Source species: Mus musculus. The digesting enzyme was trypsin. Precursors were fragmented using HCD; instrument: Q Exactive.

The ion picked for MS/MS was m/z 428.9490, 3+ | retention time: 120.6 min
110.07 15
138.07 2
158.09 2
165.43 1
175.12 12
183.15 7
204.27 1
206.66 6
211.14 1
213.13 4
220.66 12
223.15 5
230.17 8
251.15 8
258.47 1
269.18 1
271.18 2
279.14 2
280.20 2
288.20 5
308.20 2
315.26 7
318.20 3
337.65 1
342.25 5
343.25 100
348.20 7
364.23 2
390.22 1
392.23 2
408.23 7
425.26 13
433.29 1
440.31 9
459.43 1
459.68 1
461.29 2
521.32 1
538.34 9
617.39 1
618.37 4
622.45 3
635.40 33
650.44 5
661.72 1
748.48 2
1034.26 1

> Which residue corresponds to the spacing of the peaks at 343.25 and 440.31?
With a residue mass of 97.05, proline (P) matches the gap of 97.06.

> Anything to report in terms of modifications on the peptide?
Yes, the peptide bears a TMT 6/10/11-plex tag on the N-terminus.

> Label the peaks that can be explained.
y1 +R (175.12), y2 +I (288.20), y3 +H (425.26), y3++ (213.13), y4 +L (538.34), y5 +P (635.40), y5++ (318.20), y6 +L (748.48), b1 +(+229.16)-L (343.25), b2 +P (440.31), b4 +PL (650.44), y1-NH3 (158.09), y2-NH3 (271.18), y3-NH3 (408.23), y4-NH3 (521.32), y5-NH3 (618.37), a1 (315.26), a4 (622.45), int PL-CO (183.15), int PL (211.14), int LH-CO (223.15), int LH (251.15), int PPL (308.20), int PLH (348.20), int LHI (364.23), int LPLH (461.29), immonium H (110.07), cleaved tag (230.17)

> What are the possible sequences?
1. (+229.16)-LPPLPLHIR (confidence 99%)

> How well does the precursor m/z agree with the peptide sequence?
Calculation gives m/z 428.9500, hence an error of -2.3 ppm.

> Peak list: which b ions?
b1, b2 and b4.

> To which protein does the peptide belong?
Phosphatase and actin regulator 4 (Phactr4, Q501J7), residues 405 to 413.

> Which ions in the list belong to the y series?
y1, y2, y3, y4, y5 and y6.